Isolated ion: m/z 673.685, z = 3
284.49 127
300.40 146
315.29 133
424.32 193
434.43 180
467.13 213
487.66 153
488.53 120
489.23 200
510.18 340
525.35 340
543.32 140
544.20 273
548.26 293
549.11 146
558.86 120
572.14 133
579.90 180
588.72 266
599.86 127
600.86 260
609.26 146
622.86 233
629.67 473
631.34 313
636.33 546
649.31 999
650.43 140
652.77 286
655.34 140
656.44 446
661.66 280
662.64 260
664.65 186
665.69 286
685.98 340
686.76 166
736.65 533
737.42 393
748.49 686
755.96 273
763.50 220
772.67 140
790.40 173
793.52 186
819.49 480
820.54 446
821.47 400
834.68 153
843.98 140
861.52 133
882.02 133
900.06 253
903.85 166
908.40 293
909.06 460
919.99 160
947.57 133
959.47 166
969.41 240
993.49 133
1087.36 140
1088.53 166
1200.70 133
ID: GNKM[Oxidation]DLDIALLAVTNTEGK, 99%
Chemical formula: C85H147N23O31S; Calculated mass: 2018.0354 Da; Explained intensity: 38%; Bonds covered: 11 of 18; Measured neutral mass: 2018.033 Da; Residues whose order the peaks leave open: G1-D7, G18-K19
Ions assigned: {"434.43": "y4", "467.13": "y9++", "487.66": "b9++", "544.20": "b5-H2O or b10++", "548.26": "y5", "558.86": "y11++", "600.86": "b11++", "636.33": "b12++", "649.31": "y6", "650.43": "y6 iso1", "685.98": "b13++", "736.65": "b14++", "748.49": "y7", "790.40": "b7", "793.52": "b15++", "819.49": "y8", "843.98": "b16++", "908.40": "b17++", "1200.70": "b11"}

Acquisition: Species listed for the study: Bathymodiolus thermophilus and Bathymodiolus azoricus. Sample conditions: material: gill tissue. Enzymatic digestion was performed using trypsin. Fragments were measured at unit resolution, so match them within 0.5 m/z.